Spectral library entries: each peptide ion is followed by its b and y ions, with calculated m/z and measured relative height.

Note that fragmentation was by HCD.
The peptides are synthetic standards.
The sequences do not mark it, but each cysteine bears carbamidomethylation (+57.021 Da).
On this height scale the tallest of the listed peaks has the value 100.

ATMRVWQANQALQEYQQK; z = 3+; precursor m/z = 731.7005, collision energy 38
147.113	61	y_1
173.092	23	b_2
275.171	33	y_2
373.194	13	b_6^2
403.230	27	y_3
437.224	32	b_7^2
460.234	63	b_4
472.742	9	b_8^2
529.764	13	b_9^2
559.302	48	b_5
566.293	48	y_4
593.793	20	b_10^2
695.336	45	y_5
745.381	64	b_6
823.394	31	y_6
873.440	100	b_7
936.479	40	y_7
944.477	68	b_8
945.484	31	y_15^2
1007.516	26	y_8
1058.520	49	b_9
1186.579	11	b_10

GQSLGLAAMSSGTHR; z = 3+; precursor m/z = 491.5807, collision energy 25
175.119	5	y_1
186.087	36	b_2
235.627	2	y_4^2
273.119	11	b_3
279.143	2	y_5^2
312.178	2	y_2
322.659	5	y_6^2
388.179	5	y_7^2
413.226	2	y_3
423.698	9	y_8^2
459.217	17	y_9^2
470.247	9	y_4
515.759	9	y_10^2
544.269	57	y_11^2
557.279	17	y_5
600.811	24	y_12^2
644.311	100	y_6
644.327	100	y_13^2
775.352	25	y_7
846.389	25	y_8
917.426	22	y_9
1087.531	6	y_11

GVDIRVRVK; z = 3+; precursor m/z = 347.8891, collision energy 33
147.113	18	y_1
157.097	7	b_2
246.181	2	y_2
272.124	1	b_3
320.692	5	b_6^2
329.230	4	y_5^2
385.208	3	b_4
385.772	100	y_6^2
402.282	2	y_3
443.285	84	y_7^2
448.277	1	b_8^2
492.819	4	y_8^2
501.351	8	y_4

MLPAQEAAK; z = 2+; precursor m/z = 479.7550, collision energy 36
147.113	19	y_1
245.132	17	b_2
289.187	20	y_3
342.185	1	b_3
357.693	81	y_7^2
418.230	21	y_4
541.280	1	b_5
546.288	29	y_5
617.325	80	y_6
714.378	100	y_7
827.462	3	y_8

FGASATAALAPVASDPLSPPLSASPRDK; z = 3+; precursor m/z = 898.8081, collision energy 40
147.113	11	y_1
205.097	55	b_2
262.140	4	y_2
276.134	20	b_3
337.185	12	y_6^2
363.166	9	b_4
434.203	6	b_5
485.769	14	y_9^2
515.294	20	y_4
534.296	40	y_10^2
602.326	17	y_5
673.363	10	y_6
677.325	5	b_8
760.395	35	y_7
790.409	6	b_9
861.446	9	b_10
873.479	15	y_8
970.532	44	y_9
1067.584	100	y_10
1154.616	30	y_11
1364.753	90	y_13
1566.812	6	y_15
1637.849	7	y_16
1833.970	7	y_18

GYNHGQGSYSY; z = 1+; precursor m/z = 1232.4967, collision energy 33
472.194	68	b_4
529.215	85	b_5
657.274	100	b_6
714.295	59	b_7
801.327	30	b_8
898.369	70	y_8
964.391	35	b_9

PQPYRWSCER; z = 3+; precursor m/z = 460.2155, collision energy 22
175.119	1	y_1
226.119	19	b_2
528.738	1	y_7^2
577.264	100	y_8^2
602.764	1	b_9^2
641.293	9	y_9^2
737.304	1	y_5

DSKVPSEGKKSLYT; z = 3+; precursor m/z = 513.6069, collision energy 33
120.066	100	y_1
203.066	12	b_2
264.145	2	b_5^2
283.129	31	y_2
307.661	2	b_6^2
331.161	38	b_3
398.732	22	y_7^2
430.230	100	b_4
463.253	5	y_8^2
506.769	8	y_9^2
527.282	6	b_5
528.788	3	b_10^2
555.295	86	y_10^2
572.304	4	b_11^2
604.830	54	y_11^2
611.340	10	y_5
614.314	11	b_6
628.846	15	b_12^2
668.877	11	y_12^2
710.378	12	b_13^2
712.393	7	y_13^2
743.357	6	b_7
796.456	10	y_7
925.499	3	y_8
1012.531	5	y_9
1109.584	7	y_10

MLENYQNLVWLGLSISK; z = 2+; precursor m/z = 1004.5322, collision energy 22
147.113	3	y_1
234.145	23	y_2
245.132	12	b_2
347.229	4	y_3
374.174	16	b_3
434.261	36	y_4
488.217	12	b_4
547.345	9	y_5
604.366	62	y_6
651.281	16	b_5
717.451	32	y_7
779.339	12	b_6
817.949	4	y_14^2
882.470	16	y_15^2
893.382	8	b_7
903.530	100	y_8
939.012	3	y_16^2
1002.598	51	y_9
1006.466	20	b_8
1105.535	36	b_9
1115.682	19	y_10
1229.725	37	y_11
1291.614	14	b_10
1357.784	41	y_12
1404.698	17	b_11
1461.719	3	b_12
1520.847	20	y_13
1574.804	11	b_13
1634.890	13	y_14

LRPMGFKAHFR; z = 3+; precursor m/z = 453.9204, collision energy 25
175.119	43	y_1
230.127	22	y_3^2
265.645	37	y_4^2
270.192	15	b_2
322.187	12	y_2
329.693	24	y_5^2
403.227	11	y_6^2
415.739	9	b_7^2
431.738	5	y_7^2
451.257	32	b_8^2
459.246	58	y_3
498.286	5	b_4
519.787	22	b_9^2
530.283	100	y_4
545.784	33	y_9^2
555.307	28	b_5
658.378	16	y_5
702.376	58	b_6
805.447	7	y_6
830.471	17	b_7

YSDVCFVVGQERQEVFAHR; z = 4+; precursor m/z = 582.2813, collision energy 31
175.119	8	y_1
251.103	4	b_2
265.645	2	y_4^2
312.178	1	y_2
366.130	6	b_3
383.215	4	y_3
452.897	1	y_11^3
465.198	3	b_4
485.920	2	y_12^3
521.781	3	y_8^2
530.283	8	y_4
586.302	4	y_9^2
621.309	3	y_15^3
625.229	9	b_5
629.352	2	y_5
650.331	9	y_10^2
654.332	1	y_16^3
678.842	82	y_11^2
728.376	100	y_12^2
758.394	2	y_6
772.297	11	b_6
777.910	24	y_13^2
849.383	1	b_14^2
851.445	15	y_14^2
871.365	4	b_7
886.453	1	y_7
931.460	8	y_15^2

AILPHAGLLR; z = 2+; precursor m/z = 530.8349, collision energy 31
175.119	4	y_1
185.128	39	b_2
288.203	1	y_2
298.213	6	b_3
333.706	41	y_6^2
382.232	100	y_7^2
395.265	1	b_4
401.287	1	y_3
438.774	22	y_8^2
458.309	10	y_4
495.316	1	y_9^2
529.346	25	y_5
532.324	1	b_5
603.361	1	b_6
666.405	13	y_6
763.457	98	y_7
773.467	1	b_8
876.541	14	y_8
886.551	1	b_9